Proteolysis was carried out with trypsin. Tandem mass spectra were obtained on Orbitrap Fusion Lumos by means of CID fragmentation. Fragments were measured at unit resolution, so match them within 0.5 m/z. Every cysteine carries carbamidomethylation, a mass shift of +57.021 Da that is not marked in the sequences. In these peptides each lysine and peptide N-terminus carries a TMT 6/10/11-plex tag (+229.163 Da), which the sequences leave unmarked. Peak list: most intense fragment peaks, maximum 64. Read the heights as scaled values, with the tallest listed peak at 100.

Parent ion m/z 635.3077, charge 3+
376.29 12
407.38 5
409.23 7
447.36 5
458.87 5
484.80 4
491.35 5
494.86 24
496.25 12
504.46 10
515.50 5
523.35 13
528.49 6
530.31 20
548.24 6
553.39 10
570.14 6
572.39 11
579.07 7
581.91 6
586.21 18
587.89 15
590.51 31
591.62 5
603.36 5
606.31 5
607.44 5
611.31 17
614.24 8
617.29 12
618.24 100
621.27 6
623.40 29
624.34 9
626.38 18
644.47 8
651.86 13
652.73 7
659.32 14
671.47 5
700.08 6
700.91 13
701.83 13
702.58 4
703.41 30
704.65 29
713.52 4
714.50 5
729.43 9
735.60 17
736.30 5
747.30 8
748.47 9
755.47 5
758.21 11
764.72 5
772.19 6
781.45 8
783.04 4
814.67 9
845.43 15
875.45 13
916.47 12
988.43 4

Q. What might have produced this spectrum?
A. CLS[+27.9949]EQIADAYSSFR - 85%

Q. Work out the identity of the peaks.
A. b3 = 618.24; a3 = 590.51; b9++ = 623.40; b7++ = 530.31; y7 = 845.43; b8++ = 587.89; y5 = 659.32; b5 = 875.45; y8 = 916.47; y4 = 496.25; y13++ = 758.21; b11++ = 748.47; b4-H2O = 729.43; b4 = 747.30; y3 = 409.23; y9++ = 515.50; y8++ = 458.87; b6 = 988.43